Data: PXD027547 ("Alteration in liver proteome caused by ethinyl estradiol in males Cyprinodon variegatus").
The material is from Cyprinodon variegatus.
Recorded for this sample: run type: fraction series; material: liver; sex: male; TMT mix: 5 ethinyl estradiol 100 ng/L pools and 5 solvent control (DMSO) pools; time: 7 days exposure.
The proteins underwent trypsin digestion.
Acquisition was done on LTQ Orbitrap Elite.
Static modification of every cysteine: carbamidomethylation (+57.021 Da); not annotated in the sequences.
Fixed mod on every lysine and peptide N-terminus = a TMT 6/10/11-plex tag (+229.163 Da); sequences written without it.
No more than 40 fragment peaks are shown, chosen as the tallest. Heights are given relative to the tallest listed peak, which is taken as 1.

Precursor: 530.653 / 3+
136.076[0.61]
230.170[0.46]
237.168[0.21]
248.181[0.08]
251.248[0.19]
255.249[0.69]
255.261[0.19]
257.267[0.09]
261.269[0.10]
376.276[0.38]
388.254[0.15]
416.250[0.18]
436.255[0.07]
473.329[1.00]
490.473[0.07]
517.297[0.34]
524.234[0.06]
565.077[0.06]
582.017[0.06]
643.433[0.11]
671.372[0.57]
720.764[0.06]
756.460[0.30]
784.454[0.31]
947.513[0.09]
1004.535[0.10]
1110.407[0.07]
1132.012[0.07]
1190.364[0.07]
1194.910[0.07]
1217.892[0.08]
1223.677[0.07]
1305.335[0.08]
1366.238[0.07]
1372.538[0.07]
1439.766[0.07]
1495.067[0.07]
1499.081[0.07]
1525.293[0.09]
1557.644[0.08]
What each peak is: 376.28 (y1), 473.33 (y2), 237.17 (y2++), 643.43 (y4), 416.25 (b1), 517.30 (b2), 671.37 (b4), 784.45 (b5), 947.51 (b6), 1004.54 (b7), 388.25 (a1), 756.46 (a5), 136.08 (imm. Y), 230.17 (cleaved tag)
Peptide: WTPGLYGLPK
Confidence: almost certain
Modifications: only the fixed ones; Monoisotopic mass: 1588.9383 Da; Share of listed intensity explained: 64%; Observed mass: 1588.937 Da; Residues the ladder does not order: P3-G4